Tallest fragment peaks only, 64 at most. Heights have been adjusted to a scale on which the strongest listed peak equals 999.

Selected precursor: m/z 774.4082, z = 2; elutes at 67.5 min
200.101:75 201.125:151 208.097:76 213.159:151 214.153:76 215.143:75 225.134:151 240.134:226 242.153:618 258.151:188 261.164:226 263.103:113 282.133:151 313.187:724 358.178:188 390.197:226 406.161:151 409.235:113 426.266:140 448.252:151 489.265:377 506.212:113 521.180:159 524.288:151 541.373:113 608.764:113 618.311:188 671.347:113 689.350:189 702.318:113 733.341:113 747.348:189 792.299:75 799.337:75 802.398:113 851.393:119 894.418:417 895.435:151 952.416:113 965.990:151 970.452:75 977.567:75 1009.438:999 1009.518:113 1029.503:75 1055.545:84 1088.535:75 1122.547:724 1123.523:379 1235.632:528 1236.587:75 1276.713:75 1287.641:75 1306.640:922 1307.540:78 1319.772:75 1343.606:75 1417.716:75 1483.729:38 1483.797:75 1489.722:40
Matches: {"LQALLDFEEVGGEK": "90%"}
Calculated monoisotopic mass: 1546.7879 Da
Explained intensity: 55%
Bond coverage: 9 of 13
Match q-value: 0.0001
Order not shown by the fragments: L1-Q2, G11-K14
Fragment ions:
m/z 200.101: internal QA
m/z 214.153: a2
m/z 242.153: b2
m/z 263.103: internal DF
m/z 313.187: b3
m/z 390.197: y4
m/z 406.161: internal FEE
m/z 426.266: b4
m/z 489.265: y5
m/z 618.311: y6
m/z 747.348: y7
m/z 894.418: y8
m/z 1009.438: y9
m/z 1122.547: y10
m/z 1235.632: y11
m/z 1306.640: y12

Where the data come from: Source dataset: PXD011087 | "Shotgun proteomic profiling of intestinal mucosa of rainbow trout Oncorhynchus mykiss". The biological source of the sample is Oncorhynchus mykiss. The sample: material: posterior intestinal mucosa; treatment: Yersinia ruckeri biotype 1 (CSF007-82) bath exposure; time: 3 days post exposure; extract: FASP tryptic digest. Protease: trypsin. The data come from TripleTOF 5600.